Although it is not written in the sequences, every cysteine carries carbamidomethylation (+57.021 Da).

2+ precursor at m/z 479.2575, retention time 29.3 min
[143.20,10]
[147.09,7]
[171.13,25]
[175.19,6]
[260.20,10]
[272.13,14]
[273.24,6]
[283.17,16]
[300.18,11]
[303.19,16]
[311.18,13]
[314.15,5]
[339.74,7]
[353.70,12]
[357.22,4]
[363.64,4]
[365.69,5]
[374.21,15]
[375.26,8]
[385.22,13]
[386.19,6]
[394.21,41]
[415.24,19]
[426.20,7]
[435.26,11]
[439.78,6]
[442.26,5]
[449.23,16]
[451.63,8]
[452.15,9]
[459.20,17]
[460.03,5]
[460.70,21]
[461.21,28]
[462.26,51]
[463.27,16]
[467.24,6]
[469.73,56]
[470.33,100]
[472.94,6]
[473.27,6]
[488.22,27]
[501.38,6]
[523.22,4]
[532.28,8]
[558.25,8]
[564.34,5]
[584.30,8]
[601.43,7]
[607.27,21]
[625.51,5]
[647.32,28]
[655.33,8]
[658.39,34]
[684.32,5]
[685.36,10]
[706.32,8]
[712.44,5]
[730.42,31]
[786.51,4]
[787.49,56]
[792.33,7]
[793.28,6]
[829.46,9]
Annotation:
175.19  y1 +R
303.19  y3 +GA
374.21  y4 +A
488.22  y5 +N
601.43  y6 +L
658.39  y7 +G
787.49  y8 +E
394.21  y8++
171.13  b2 +AV
300.18  b3 +E
584.30  b6 +GLN
655.33  b7 +A
712.44  b8 +G
143.20  a2
272.13  a3
442.26  a5
Best hit: AVEGLNAGAR
ID confidence: firm
Competing matches: none
Molecular formula: C39H68N14O14 | Calculated monoisotopic mass: 956.5039 Da | Cleavages seen: 8 of 9 | From protein: Uncharacterized protein (AB1Y20_012243, A0AB34IP83) | Position in protein: 2489-2498 | Protein's organism: Prymnesium parvum | Stretches of unproven order: A1-V2

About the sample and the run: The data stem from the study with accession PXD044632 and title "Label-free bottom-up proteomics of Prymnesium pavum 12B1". The sample comes from Prymnesium parvum. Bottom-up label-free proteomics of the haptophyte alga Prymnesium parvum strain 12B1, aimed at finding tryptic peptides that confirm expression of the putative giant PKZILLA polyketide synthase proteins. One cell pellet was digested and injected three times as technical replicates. Recorded for this sample: strain: 12B1; material: lyophilized cell pellet; extract: tryptic peptides (urea/SDS lysate). Digestion was done with trypsin. MS2 spectra: CID, acquired on Orbitrap Fusion. Fragments were measured at unit resolution, so match them within 0.5 m/z.